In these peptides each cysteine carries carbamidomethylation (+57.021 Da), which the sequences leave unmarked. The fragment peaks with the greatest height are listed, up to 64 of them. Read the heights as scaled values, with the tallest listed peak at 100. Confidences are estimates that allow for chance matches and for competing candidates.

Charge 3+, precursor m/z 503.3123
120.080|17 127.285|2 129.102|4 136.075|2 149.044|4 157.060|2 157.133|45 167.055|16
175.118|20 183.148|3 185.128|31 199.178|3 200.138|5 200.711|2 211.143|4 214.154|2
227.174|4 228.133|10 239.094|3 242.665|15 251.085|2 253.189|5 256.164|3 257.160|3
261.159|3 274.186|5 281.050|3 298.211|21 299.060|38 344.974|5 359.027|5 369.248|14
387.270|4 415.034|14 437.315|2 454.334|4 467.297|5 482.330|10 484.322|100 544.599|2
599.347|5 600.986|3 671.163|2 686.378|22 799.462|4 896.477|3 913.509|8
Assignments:
175.118: y(1) +R
274.186: y(2) +V
387.270: y(3) +I
484.322: y(4) +P
242.665: y(4)++
599.347: y(5) +D
686.378: y(6) +S
799.462: y(7) +I
913.509: y(8) +N
185.128: b(2) +AL
298.211: b(3) +L
369.248: b(4) +A
482.330: b(5) +L
257.160: y(2)-NH3
467.297: y(4)-NH3
896.477: y(8)-NH3
157.133: a(2)
454.334: a(5)
183.148: int PI-CO
199.178: int LL-CO
200.138: int LN-CO
211.143: int PI
227.174: int LL
228.133: int LN
Peptide call: ALLALLNISDPIVR - 99%
Monoisotopic mass: 1506.9134 Da
Intensity explained: 71%
Backbone bonds with an ion: 12 of 13
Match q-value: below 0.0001
Protein match: Uncharacterized protein (PHATRDRAFT_12346, B7FYN5)
Location: 338-351
Protein's organism: Phaeodactylum tricornutum
Precursor neutral mass: 1506.915 Da

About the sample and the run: The sample is from Phaeodactylum tricornutum. The peptides come from proteins digested with trypsin. Instrument | Q Exactive Plus.